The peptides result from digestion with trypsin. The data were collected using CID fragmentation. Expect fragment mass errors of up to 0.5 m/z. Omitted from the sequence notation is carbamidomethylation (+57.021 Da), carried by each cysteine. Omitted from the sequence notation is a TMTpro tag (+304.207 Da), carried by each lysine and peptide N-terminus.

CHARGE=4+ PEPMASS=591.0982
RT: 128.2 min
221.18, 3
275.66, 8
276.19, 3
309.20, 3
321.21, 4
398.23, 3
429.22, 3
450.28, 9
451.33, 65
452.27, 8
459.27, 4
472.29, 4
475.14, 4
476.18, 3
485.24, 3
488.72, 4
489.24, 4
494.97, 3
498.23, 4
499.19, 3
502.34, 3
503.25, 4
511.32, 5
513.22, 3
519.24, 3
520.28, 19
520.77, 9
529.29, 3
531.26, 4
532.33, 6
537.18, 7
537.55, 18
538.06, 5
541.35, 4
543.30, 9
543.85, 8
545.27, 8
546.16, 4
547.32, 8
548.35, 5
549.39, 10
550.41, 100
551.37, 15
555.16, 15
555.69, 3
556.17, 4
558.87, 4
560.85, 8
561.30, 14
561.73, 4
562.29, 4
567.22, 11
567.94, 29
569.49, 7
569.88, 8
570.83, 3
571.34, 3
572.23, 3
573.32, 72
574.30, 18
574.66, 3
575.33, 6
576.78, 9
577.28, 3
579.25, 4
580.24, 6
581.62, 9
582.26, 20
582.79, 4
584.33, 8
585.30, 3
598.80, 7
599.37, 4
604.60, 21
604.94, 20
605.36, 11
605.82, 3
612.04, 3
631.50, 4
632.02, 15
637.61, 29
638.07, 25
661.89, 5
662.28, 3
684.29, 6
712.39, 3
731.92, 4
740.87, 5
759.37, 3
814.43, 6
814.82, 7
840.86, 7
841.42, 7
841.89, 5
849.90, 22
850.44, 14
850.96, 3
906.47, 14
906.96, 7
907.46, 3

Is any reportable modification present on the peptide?
Yes, modified as follows: oxidation on M12.

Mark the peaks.
451.33 is y1 +K, 550.41 is y2 +V, 275.66 is y2++, 576.78 is b8++, 849.90 is b13++, 906.47 is b14++ +I, 567.94 is b8-H2O++, 632.02 is b9-H2O++, 452.27 is y1 isotope, 551.37 is y2 isotope

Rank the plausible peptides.
AVVYSNTIQSIM[+15.9949]AIVK
Confidence in the match: confident, 99%

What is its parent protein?
Guanine nucleotide-binding protein G(i) subunit alpha-2 (GNAI2, P04899), residues 71 to 86.

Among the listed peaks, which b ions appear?
b8, b13 and b14.

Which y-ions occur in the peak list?
y1 and y2.